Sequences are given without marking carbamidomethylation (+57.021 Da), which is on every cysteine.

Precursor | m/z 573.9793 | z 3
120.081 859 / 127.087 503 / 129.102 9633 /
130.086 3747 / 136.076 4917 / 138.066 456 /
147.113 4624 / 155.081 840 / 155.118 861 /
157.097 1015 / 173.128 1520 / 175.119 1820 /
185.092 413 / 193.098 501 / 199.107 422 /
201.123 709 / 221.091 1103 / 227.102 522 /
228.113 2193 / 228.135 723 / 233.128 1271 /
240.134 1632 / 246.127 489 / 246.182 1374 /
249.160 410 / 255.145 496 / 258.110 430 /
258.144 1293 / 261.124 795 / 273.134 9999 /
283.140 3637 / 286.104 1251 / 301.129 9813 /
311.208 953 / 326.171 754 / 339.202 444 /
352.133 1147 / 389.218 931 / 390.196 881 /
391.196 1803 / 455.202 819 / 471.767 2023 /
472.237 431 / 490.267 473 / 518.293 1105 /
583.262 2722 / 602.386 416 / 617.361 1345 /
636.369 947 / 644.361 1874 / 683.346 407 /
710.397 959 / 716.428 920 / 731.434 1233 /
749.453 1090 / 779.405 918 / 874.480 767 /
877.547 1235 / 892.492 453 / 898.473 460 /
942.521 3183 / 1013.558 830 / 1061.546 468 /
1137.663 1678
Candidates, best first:
1. HYPGQPYKINYLVK | 0.99
Modifications: none; Theoretical neutral mass: 1718.9144 Da; Precursor error: +1.0 ppm; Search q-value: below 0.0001; Protein match: Uncharacterized protein (DPMN_118122, A0A9D4JN80); Species: Dreissena polymorpha; Measured neutral mass: 1718.916 Da; Order taken from the database: H1-Y2, P3-G4, P6-Y7, N10-L12
Annotation: 127.087 is internal PG-CO; 129.102 is y1-H2O; 130.086 is y1-NH3; 136.076 is imm Y; 147.113 is y1; 155.081 is internal PG; 228.135 is internal IN; 233.128 is internal YP-CO; 246.182 is y2; 261.124 is internal YP; 273.134 is a2; 283.140 is internal PGQ; 301.129 is b2; 389.218 is internal PYK; 391.196 is internal INY; 455.202 is b4; 490.267 is internal NYLV; 583.262 is b5; 636.369 is y5; 710.397 is y12++; 749.453 is y6; 779.405 is internal PYKINY; 877.547 is y7; 1137.663 is y9

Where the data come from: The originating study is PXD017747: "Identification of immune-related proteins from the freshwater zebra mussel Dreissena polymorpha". The sample under study is from Dreissena polymorpha. The protein sample was treated with trypsin for digestion. Spectrometer: Q Exactive HF.